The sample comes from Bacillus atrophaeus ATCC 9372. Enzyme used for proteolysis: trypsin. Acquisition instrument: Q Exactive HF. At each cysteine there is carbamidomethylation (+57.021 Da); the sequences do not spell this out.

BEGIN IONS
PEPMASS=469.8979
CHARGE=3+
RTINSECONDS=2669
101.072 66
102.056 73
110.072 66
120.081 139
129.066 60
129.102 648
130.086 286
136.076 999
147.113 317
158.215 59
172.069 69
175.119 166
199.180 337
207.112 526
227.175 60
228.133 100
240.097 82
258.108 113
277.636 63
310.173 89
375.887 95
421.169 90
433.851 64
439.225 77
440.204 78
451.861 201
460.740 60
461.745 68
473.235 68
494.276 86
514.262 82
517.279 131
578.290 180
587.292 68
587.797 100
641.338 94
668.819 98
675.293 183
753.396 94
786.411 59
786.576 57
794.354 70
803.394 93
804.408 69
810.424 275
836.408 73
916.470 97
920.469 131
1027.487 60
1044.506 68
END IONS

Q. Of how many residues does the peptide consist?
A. 11 amino acid residues.

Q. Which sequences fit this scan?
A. AYEQIKSDYYK 0.99

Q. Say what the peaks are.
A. imm. Y 136.08, y1-18 129.10, a2 207.11, y1 147.11, y1-17 130.09, y5 675.29, y9-18^2+ 578.29, internal-EQ 258.11, y10^2+ 668.82, y7 916.47, y6 803.39, internal-YEQ 421.17, y2 310.17, internal-EQ-18 240.10, imm. E 102.06, y3 473.24, y9^2+ 587.29, imm. Q 101.07